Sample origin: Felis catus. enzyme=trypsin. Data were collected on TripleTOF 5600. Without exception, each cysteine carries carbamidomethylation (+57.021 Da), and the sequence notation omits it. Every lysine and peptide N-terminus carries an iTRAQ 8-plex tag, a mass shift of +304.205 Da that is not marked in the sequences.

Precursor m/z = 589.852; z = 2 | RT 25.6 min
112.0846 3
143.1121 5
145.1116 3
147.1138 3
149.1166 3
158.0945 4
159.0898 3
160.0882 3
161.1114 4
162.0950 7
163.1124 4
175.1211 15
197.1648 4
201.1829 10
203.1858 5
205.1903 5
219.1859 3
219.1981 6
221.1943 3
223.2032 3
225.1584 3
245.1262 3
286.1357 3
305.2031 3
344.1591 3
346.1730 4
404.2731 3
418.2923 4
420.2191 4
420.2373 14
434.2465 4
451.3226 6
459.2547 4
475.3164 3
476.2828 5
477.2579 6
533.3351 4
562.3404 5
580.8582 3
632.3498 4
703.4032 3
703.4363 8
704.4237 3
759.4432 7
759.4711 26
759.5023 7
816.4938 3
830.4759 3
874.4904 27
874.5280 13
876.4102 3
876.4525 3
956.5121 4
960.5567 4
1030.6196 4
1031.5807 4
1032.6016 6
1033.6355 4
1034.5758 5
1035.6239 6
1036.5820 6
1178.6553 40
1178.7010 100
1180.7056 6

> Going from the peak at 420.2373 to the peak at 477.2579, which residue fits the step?
Gap of 57.0206 observed, consistent with residue mass 57.0215 for glycine (G).

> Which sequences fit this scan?
- DGLILTSR (fairly confident, 95%)

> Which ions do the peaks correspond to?
y1 175.1211, y4 476.2828, y7 759.4711, b1 420.2373, b2 477.2579, b4 703.4363, y1-NH3 158.0945, y2-NH3 245.1262, y3-NH3 346.1730, b2-H2O 459.2547, a3 562.3404, p-H2O++ 580.8582, p 1178.7010

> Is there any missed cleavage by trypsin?
Zero missed sites.

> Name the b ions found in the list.
b1, b2 and b4.

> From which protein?
DJ-1/PfpI domain-containing protein (PARK7, A0ABI7ZWL6), residues 129 to 136.